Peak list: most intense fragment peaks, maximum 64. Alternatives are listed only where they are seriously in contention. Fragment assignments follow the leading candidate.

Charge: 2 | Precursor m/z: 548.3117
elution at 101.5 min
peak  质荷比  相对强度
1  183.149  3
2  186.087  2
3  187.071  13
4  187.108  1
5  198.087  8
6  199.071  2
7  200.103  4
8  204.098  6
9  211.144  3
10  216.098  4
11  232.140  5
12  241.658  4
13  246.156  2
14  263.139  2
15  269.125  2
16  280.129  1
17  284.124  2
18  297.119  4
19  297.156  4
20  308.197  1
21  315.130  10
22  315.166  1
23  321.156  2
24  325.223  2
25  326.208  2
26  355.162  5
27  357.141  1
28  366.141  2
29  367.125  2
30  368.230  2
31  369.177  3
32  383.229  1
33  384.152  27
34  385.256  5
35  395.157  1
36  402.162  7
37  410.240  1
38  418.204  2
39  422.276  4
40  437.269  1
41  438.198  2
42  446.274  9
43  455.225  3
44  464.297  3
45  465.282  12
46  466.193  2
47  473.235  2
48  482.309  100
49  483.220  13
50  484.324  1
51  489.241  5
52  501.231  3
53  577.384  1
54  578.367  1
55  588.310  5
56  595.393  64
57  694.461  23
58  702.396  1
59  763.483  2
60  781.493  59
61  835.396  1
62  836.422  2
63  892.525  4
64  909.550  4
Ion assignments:
ion	m/z
int(IP-CO)	183.149
b2	187.071
int(SV)	187.108
int(QS-H2O)	198.087
int(AQ)	200.103
int(IP)	211.144
int(QS)	216.098
b3-H2O	297.119
int(QSV-H2O)	297.156
int(IPP)	308.197
b3	315.130
int(QSV)	315.166
y3-NH3	368.230
b4-H2O	384.152
y3	385.256
b4	402.162
y8-H2O++	446.274
y4-H2O	464.297
y4-NH3	465.282
a5	473.235
y4	482.309
b5-H2O	483.220
b5	501.231
y5-NH3	578.367
y5	595.393
y6	694.461
y7-H2O	763.483
y7	781.493
y8-NH3	892.525
y8	909.550
Candidate: DAQSVIPPLR
Estimated probability: 99%
Other contenders: nothing close
Mods: none
Calculated monoisotopic mass: 1094.6084 Da
Explained intensity: 84%
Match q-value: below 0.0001
Protein: Oxidoreductase, FAD-binding (CT1139, Q8KDB5)
Residues: 864-873
Species: Chlorobaculum tepidum
Measured neutral mass: 1094.609 Da
Order taken from the database: D1-A2, P8-R10

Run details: The sample was obtained from Chlorobaculum tepidum TLS. The sample: material: whole cell lysate; time: 20 hours post incubation. Digest: trypsin. How were the ions fragmented? By HCD.